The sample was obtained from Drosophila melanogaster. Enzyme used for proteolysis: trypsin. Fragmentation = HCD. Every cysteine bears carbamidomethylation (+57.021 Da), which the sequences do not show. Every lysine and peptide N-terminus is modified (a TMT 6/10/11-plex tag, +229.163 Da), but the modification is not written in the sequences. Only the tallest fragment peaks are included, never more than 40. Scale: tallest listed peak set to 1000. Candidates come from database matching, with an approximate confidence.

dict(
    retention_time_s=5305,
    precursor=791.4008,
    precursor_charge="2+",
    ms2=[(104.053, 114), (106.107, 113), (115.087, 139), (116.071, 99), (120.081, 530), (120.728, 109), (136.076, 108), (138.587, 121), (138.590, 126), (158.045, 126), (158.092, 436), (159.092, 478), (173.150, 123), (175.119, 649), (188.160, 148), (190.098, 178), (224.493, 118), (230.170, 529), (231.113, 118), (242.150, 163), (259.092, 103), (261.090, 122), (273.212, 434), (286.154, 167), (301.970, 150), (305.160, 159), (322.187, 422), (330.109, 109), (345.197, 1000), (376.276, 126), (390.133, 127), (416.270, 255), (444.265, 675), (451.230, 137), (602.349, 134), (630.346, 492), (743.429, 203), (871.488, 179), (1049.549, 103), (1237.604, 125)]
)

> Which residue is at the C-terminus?
Arginine, written R.

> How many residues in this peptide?
Peptide length = 10 residues.

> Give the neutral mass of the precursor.
The m/z less the proton mass (1.00728), all multiplied by 2, is 1580.787 Da.

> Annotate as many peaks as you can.
345.197 [b1], 444.265 [b2], 175.119 [y1], 120.081 [F immonium], 230.170 [cleaved tag], 630.346 [b3], 159.092 [W immonium], 158.092 [y1-NH3], 322.187 [y2], 416.270 [a2], 743.429 [b4], 871.488 [b5], 286.154 [internal VW], 242.150 [internal LQ], 305.160 [y2-NH3], 451.230 [y3], 602.349 [a3], 390.133 [internal MEE], 1237.604 [y9], 261.090 [internal ME], 104.053 [M immonium], 259.092 [internal EE]

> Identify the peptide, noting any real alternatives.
{"DVWLQMEEFR": 0.99}